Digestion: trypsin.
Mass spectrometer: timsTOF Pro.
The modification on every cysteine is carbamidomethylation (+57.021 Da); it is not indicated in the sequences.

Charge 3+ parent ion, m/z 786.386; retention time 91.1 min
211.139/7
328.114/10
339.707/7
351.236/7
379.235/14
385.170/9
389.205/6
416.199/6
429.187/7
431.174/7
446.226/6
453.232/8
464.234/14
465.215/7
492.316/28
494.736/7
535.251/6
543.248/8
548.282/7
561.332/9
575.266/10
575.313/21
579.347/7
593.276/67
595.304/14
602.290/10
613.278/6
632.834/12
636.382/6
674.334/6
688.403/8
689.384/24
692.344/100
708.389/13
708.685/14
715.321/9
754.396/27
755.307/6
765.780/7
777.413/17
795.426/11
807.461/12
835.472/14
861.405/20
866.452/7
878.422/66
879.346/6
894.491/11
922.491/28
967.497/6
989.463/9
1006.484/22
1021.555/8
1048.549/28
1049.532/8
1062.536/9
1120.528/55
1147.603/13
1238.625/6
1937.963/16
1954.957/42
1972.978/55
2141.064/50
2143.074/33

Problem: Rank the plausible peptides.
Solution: SEPAPLISVEDVNQWVEDTTK
Estimated confidence: 0.99

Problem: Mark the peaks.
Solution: 379.235 -> internal PAPL, 385.170 -> b4, 429.187 -> internal NQW, 431.174 -> internal SVED, 446.226 -> y4-H2O, 464.234 -> y4, 492.316 -> internal PAPLI, 494.736 -> y8-H2O(2+), 575.266 -> y5-H2O, 579.347 -> internal PAPLIS, 593.276 -> y5, 595.304 -> b6, 674.334 -> y6-H2O, 692.344 -> y6, 708.389 -> b7, 777.413 -> b8-H2O, 795.426 -> b8, 861.405 -> y7-NH3, 878.422 -> y7, 894.491 -> b9, 989.463 -> y8-NH3, 1006.484 -> y8, 1062.536 -> y19-NH3(2+), 1120.528 -> y9, 1954.957 -> y17-H2O, 1972.978 -> y17, 2141.064 -> y19

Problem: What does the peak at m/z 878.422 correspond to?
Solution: The peak at m/z 878.422 is assigned to y7, which represents the last 7 residues (WVEDTTK), charge 1+.

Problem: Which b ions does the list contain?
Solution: b4, b6, b7, b8 and b9.

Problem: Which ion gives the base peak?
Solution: The signal at m/z 692.344 is annotated y6: the last 6 residues (VEDTTK), charge 1+.

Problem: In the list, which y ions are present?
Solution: y4, y5, y6, y7, y8, y9, y17 and y19.